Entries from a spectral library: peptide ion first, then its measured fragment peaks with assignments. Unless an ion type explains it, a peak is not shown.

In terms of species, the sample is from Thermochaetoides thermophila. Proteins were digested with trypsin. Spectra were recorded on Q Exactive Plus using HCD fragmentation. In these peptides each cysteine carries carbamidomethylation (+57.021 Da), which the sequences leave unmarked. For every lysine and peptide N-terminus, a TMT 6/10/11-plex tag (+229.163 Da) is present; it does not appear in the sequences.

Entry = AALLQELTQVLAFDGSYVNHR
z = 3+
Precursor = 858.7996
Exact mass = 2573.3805
mass          norm. int.    Annotation
855.512       100           b_6
1165.534      84            y_10
1094.497      67            y_9
832.404       62            y_7
1278.619      60            y_11
726.470       60            b_5
598.411       55            b_4
947.430       42            y_8
968.596       37            b_7
485.330       35            b_3
175.118       19            y_1
1377.685      19            y_12
1069.647      18            b_8
230.113       17            TQ internal
1051.630      17            b_8-H2O
120.080       13            immonium F
258.108       12            QE internal
230.170       11            whole tag
1197.704      11            b_9
1179.690      10            b_9-H2O
426.220       9             y_3
775.385       9             y_6
312.177       8             y_2
1077.478      8             y_9-NH3
227.174       7             LL internal
199.179       7             LL-CO internal
1148.510      7             y_10-NH3
Estimated confidence: very strong, 99%

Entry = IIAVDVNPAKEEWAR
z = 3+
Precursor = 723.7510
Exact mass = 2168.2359
mass          norm. int.    Annotation
714.892       100           y_10²⁺
741.469       94            b_5
914.000       49            y_14²⁺
230.169       49            whole tag
343.253       39            b_1
608.336       32            y_8²⁺
527.374       28            b_3
456.336       27            b_2
857.458       27            y_13²⁺
1215.664      23            y_8
175.118       23            y_1
315.258       22            a_1
718.079       21            precursor-NH3³⁺
954.581       21            b_7
432.234       21            y_3
869.510       20            b_12²⁺
840.538       17            b_6
561.276       13            y_4
804.988       13            b_11²⁺
626.441       13            b_4
1329.703      12            y_9
665.358       11            y_9²⁺
821.939       10            y_12²⁺
772.404       10            y_11²⁺
740.464       10            b_10²⁺
1198.638      9             y_8-NH3
1047.573      8             y_6
717.746       7             precursor-H2O³⁺
1543.800      7             y_11
656.845       6             y_9-NH3²⁺
962.547       6             b_13²⁺
1118.612      6             y_7
159.091       5             immonium W
690.319       5             y_5
246.156       4             y_2
428.343       4             a_2
399.221       4             IAVD internal
286.139       4             AVD internal
1312.685      4             y_9-NH3
784.438       4             PAKEE internal
215.102       3             VD internal
Estimated confidence: very strong, 99%

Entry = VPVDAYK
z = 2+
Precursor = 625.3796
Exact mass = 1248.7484
mass          norm. int.    Annotation
921.523       100           y_6
329.238       57            b_1
230.170       51            whole tag
301.243       37            a_1
610.375       25            y_3
376.274       14            y_1
640.385       13            b_4
725.402       13            y_4
539.338       7             y_2
824.470       5             y_5
461.265       4             y_6²⁺
169.133       3             PV-CO internal
312.155       3             PVD internal
711.421       2             b_5
874.481       2             b_6
525.358       2             b_3
197.128       2             PV internal
383.192       2             PVDA internal
136.075       2             immonium Y
903.516       1             y_6-H2O
Estimated confidence: very strong, 99%

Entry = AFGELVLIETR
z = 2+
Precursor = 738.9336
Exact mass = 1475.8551
mass          norm. int.    Annotation
276.166       100           y_2
846.491       85            b_6
747.422       67            b_5
959.575       63            b_7
230.170       49            whole tag
301.206       44            b_1
1176.661      43            y_10
634.339       40            b_4
175.119       32            y_1
1029.592      28            y_9
1201.701      28            b_9
273.212       22            a_1
843.529       22            y_7
1072.659      21            b_8
730.438       20            y_6
448.275       19            b_2
729.929       15            precursor-H2O²⁺
259.139       14            y_2-NH3
631.377       12            y_5
158.092       9             y_1-NH3
420.280       8             a_2
518.293       8             y_4
405.208       7             y_3
606.343       7             a_4
505.298       6             b_3
972.575       6             y_8
719.430       6             a_5
388.181       5             y_3-NH3
818.500       5             a_6
501.265       4             y_4-NH3
112.087       4             immonium R-NH3
120.081       4             immonium F
243.133       3             EL internal
199.180       3             LI-CO internal
614.348       2             y_5-NH3
227.175       2             LI internal
Estimated confidence: very strong, 99%